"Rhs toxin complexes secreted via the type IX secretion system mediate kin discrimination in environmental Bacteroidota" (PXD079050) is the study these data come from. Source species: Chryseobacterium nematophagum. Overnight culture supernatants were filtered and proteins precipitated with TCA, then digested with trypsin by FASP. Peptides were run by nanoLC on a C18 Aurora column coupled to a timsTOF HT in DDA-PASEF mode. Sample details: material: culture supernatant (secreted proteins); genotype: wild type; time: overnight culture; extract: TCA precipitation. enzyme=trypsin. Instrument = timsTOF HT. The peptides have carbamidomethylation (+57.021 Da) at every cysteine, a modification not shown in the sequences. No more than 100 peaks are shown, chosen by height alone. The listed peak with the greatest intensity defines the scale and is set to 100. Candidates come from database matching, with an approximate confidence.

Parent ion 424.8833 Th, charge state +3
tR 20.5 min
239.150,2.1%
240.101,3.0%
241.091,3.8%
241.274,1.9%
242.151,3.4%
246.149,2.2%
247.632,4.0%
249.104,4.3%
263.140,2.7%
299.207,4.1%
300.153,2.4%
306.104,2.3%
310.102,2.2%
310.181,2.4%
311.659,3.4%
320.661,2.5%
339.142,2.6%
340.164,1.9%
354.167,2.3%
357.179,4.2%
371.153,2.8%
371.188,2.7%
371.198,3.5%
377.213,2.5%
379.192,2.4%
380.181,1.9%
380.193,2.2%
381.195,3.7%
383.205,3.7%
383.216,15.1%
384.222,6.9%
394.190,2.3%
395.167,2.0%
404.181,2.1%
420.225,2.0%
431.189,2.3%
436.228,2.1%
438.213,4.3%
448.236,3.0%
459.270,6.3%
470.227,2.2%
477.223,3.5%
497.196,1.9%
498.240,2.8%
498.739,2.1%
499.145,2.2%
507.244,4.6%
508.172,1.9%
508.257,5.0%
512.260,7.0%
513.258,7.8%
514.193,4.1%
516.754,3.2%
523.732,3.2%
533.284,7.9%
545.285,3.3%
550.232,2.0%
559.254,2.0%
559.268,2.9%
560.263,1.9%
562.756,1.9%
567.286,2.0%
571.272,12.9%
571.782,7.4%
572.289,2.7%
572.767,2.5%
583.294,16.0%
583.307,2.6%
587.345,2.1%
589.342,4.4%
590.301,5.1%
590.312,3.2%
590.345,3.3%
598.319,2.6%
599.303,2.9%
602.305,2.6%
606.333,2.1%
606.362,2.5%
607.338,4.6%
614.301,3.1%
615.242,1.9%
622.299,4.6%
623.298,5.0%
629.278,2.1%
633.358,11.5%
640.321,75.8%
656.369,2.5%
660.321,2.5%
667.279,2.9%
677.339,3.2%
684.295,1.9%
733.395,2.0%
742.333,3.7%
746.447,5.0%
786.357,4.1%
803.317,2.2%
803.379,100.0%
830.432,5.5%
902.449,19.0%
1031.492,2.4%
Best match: IQEVYGAEHAR
Probability correct: 0.99
Other contenders: nothing close
Mass error: +1.7 ppm
Bonds covered: 7 of 10
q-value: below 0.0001
Annotation: 242.151 -> b2, 247.632 -> y4-H2O++, 263.140 -> int VY, 311.659 -> y6-H2O++, 320.661 -> y6++, 354.167 -> b3-NH3, 357.179 -> int QEV, 371.188 -> b3, 383.216 -> y3, 384.222 -> y3 isotope, 395.167 -> int GAEH, 507.244 -> y9-H2O++, 512.260 -> y4, 571.272 -> y10-H2O++, 583.294 -> y5, 622.299 -> y6-H2O, 623.298 -> y6-NH3, 640.321 -> y6, 786.357 -> y7-NH3, 803.379 -> y7, 902.449 -> y8, 1031.492 -> y9